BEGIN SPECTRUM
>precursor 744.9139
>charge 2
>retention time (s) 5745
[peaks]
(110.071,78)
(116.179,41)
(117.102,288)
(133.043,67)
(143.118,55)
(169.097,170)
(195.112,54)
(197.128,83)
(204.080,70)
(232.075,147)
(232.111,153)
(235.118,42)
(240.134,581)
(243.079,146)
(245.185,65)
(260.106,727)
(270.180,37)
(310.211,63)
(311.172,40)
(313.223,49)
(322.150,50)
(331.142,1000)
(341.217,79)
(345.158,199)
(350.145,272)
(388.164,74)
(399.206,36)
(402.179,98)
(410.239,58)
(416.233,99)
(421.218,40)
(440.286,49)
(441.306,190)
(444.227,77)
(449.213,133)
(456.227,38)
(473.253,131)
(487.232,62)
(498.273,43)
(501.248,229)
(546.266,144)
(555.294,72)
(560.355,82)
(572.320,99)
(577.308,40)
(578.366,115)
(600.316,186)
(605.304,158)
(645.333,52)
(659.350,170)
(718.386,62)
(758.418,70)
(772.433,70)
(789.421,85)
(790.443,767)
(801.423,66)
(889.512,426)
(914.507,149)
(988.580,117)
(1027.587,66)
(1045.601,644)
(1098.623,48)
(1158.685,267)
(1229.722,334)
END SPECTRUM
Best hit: VC[+57.0215]ALGVVPDHPVLL (99%)
PTMs: carbamidomethylation on C2
Precursor mass error: -2.5 ppm
Protein's organism: Homo sapiens
Neutral mass: 1487.813 Da
Order not shown by the fragments: V1-C2, P8-D9, P11-V12
What each peak is: y2 = 245.185, y4 = 441.306, y5 = 578.366, y7 = 790.443, y8 = 889.512, y9 = 988.580, y10 = 1045.601, y11 = 1158.685, y12 = 1229.722, b2 = 260.106, b3 = 331.142, b4 = 444.227, b5 = 501.248, b6 = 600.316, y7-H2O = 772.433, y10-H2O = 1027.587, a2 = 232.111, a4 = 416.233, a5 = 473.253, a6 = 572.320, int VP = 197.128, int C[+57.0215]A-CO = 204.080, int C[+57.0215]A = 232.075, int HP = 235.118, int LGV = 270.180, int PVL = 310.211, int ALGV = 341.217, int C[+57.0215]AL = 345.158, int PDH = 350.145, int C[+57.0215]ALG = 402.179, int VPDH = 449.213, int PDHPV = 546.266, int PDHPVL = 659.350, imm. H = 110.071, imm. C(cam) = 133.043

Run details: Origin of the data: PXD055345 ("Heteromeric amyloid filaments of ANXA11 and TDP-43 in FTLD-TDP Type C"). Organism of origin: Homo sapiens. Sample conditions: material: prefrontal cortex, sarkosyl-insoluble filament extract; clinical group: FTLD-TDP type C; extract: sarkosyl-insoluble, chymotrypsin digest; fraction: 1. The protein sample was treated with chymotrypsin for digestion. MS instrument: Q Exactive Plus | fragmentation: HCD.